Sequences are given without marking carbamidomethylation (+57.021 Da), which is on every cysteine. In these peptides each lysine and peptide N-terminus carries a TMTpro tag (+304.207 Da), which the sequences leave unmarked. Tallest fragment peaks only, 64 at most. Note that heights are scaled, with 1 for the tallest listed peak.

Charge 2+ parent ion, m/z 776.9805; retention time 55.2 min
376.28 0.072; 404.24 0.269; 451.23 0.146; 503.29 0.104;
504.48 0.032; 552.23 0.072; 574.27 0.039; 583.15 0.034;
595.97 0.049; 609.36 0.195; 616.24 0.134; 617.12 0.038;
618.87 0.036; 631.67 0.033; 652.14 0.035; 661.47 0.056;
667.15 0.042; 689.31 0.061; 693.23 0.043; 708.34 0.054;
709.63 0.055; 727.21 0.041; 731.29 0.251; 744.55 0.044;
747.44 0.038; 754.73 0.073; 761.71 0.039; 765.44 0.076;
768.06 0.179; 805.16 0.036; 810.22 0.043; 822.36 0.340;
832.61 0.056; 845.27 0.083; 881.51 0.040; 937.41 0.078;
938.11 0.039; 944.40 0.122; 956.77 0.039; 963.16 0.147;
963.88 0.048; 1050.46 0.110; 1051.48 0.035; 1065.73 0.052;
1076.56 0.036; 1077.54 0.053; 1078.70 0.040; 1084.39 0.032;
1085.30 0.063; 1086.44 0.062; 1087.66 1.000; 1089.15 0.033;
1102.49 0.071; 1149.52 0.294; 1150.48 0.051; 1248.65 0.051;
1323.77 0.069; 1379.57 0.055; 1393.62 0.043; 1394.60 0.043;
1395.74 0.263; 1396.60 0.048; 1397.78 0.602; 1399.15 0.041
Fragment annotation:
y(1): 451.23
y(2): 552.23
y(3): 609.36
y(4): 708.34
y(5): 822.36
y(6): 937.41
y(7): 1050.46
y(8): 1149.52
b(1): 404.24
b(2): 503.29
b(3): 616.24
b(4): 731.29
b(5): 845.27
b(6): 944.40
b(8): 1102.49
a(1): 376.28
parent-H2O^2+: 768.06
b(2) isotope: 504.48
b(3) isotope: 617.12
y(7) isotope: 1051.48
y(8) isotope: 1150.48
Potential peptides:
  VVIDNVGTK - very high
Modified residues: only the fixed ones
Molecular formula: C57[13C]14H123N13[15N]4O20
Calculated monoisotopic mass: 1551.9481 Da
Intensity explained: 42%
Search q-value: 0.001
Species: Homo sapiens
Measured neutral mass: 1551.946 Da

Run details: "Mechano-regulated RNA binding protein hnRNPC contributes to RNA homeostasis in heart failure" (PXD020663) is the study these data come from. Source organism: Homo sapiens. Proteolysis: trypsin. Acquisition: CID on Orbitrap Fusion Lumos. Fragment tolerance: 0.5 m/z.